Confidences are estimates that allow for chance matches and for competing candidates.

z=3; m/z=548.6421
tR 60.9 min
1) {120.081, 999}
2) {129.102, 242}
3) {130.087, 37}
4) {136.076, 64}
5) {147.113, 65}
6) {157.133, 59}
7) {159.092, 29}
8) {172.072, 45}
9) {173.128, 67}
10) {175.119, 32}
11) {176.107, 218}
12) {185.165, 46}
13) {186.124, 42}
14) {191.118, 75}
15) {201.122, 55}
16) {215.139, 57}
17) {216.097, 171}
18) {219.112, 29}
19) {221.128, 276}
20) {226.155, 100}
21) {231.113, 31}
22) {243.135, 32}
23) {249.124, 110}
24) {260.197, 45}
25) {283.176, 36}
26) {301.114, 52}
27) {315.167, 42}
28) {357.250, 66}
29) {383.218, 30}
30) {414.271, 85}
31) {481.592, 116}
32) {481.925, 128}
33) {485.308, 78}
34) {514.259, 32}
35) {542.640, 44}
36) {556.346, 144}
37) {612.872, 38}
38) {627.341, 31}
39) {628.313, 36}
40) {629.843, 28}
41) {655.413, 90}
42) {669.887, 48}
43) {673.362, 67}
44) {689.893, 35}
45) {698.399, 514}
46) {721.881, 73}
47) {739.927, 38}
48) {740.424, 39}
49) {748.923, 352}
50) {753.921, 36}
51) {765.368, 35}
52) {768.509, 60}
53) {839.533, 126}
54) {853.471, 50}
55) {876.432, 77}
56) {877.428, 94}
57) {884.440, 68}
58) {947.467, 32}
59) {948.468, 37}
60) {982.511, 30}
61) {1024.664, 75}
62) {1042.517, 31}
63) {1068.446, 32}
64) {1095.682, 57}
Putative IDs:
  FTGNEAGKALVAAGPKL	0.99
Formula: C74H122N20O22
Calculated monoisotopic mass: 1642.9043 Da
Precursor error: +0.1 ppm
Bonds covered: 14 of 16
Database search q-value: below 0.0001
Observed mass: 1642.904 Da
Order not fixed by the main ion series: G7-K8, K16-L17
Peak identities:
120.081,imm F
172.072,internal GN
186.124,internal GK
221.128,a2
226.155,internal PK
231.113,b2-18
249.124,b2
260.197,y2
283.176,internal GPK
301.114,internal GNE
357.250,y3
414.271,y4
485.308,y5
542.640,precursor-18^3+
556.346,y6
612.872,y13^2+
655.413,y7
669.887,y14^2+
689.893,y15-17^2+
698.399,y15^2+
739.927,y16-18^2+
740.424,y16-18^2+ M+1
748.923,y16^2+
768.509,y8
839.533,y9
876.432,b9
1024.664,y11
1095.682,y12
Likely co-fragmented peptide: TNVLTASAGEAIMAHR/3 at m/z 547.95, with y1 175.119, b2 216.097, b3 315.167, y3 383.218, y4 514.259, y5 627.341, y8 884.440

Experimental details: Proteins were cut into peptides with trypsin. Instrument: Orbitrap Exploris 480 (fragmentation by HCD).